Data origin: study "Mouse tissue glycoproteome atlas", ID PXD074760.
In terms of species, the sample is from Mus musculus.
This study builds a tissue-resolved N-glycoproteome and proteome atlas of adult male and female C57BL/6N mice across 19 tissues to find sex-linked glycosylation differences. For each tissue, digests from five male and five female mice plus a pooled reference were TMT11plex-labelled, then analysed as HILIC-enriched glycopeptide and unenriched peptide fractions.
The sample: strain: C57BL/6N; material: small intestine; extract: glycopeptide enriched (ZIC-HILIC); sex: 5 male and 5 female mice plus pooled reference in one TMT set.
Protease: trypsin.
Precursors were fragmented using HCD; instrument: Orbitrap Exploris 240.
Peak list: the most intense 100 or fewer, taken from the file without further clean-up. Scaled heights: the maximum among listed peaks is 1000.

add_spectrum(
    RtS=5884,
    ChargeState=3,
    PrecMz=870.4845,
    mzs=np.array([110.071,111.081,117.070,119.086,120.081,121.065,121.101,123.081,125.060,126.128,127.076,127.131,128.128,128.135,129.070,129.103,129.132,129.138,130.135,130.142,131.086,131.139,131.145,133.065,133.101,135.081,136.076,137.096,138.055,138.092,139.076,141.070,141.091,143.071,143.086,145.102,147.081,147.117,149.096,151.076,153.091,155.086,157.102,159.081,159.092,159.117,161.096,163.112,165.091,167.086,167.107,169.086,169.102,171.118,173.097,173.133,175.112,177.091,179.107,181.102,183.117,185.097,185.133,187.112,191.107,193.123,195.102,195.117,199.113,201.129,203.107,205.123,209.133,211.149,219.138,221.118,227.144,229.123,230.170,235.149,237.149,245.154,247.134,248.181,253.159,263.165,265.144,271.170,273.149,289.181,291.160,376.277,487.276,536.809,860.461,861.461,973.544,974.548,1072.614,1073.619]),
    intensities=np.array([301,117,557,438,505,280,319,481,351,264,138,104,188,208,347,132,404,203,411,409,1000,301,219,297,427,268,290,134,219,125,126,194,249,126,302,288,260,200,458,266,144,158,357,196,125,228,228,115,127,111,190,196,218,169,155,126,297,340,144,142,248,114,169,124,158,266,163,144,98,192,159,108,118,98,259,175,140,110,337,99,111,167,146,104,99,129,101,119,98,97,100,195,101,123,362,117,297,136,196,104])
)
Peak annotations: 376.277 [y1] | 860.461 [b6] | 973.544 [b7] | 1072.614 [b8] | 120.081 [F immonium] | 230.170 [intact tag] | 126.128 [tag reporter] | 127.131 [tag reporter] | 128.128 [tag reporter] | 128.135 [tag reporter] | 129.132 [tag reporter] | 129.138 [tag reporter] | 130.135 [tag reporter] | 130.142 [tag reporter] | 131.139 [tag reporter] | 131.145 [tag reporter] | 861.461 [b6 13C] | 974.548 [b7 13C] | 1073.619 [b8 13C]
Likeliest peptide: (+229.16)-ELSSVDLVIEAVFEDMNLK(+229.16) (0.90)
Elemental formula: C111[13C]8H195N23[15N]2O37S
Calculated monoisotopic mass: 2608.4076 Da
Mass error: +9.2 ppm
Explained intensity: 23%
Protein's organism: Mus musculus
Measured neutral mass: 2608.432 Da
Residues the ladder does not order: E1-D6, I9-L18